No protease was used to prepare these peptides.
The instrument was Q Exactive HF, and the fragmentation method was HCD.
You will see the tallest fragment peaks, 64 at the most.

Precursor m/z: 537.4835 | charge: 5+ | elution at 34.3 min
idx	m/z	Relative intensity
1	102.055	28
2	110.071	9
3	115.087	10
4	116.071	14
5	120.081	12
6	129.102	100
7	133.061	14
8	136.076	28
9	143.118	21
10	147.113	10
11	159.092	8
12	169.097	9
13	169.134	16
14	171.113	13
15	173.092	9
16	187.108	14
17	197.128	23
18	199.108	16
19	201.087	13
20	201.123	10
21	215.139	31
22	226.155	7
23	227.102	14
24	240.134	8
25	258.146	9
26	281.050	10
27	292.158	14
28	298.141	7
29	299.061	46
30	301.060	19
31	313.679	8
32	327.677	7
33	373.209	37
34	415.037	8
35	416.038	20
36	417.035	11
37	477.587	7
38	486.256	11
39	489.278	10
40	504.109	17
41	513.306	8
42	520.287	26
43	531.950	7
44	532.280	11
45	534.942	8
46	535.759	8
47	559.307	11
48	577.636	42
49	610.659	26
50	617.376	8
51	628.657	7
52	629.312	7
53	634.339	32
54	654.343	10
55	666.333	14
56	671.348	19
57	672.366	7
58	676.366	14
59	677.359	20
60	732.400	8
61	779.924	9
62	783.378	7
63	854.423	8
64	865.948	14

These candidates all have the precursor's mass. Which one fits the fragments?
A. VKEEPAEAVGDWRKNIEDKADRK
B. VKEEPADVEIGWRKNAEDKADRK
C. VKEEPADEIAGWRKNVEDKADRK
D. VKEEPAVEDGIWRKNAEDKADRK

Candidate A. Counting the matched b and y ions gives 16 for A, 9 for B, 9 for C and 9 for D.

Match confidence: 0.99
Marked peaks: 102.055 -> Imm-E, 129.102 -> y1-H2O, 147.113 -> y1, 159.092 -> Imm-W, 292.158 -> b5 2+, 298.141 -> int. EPA, 327.677 -> b6 2+, 486.256 -> b4, 489.278 -> y4, 520.287 -> y12 3+, 577.636 -> y14 3+, 610.659 -> y15 3+, 617.376 -> y5, 634.339 -> y16 3+, 654.343 -> b6, 677.359 -> y17 3+, 732.400 -> y6, 779.924 -> y12 2+, 854.423 -> b8, 865.948 -> y14 2+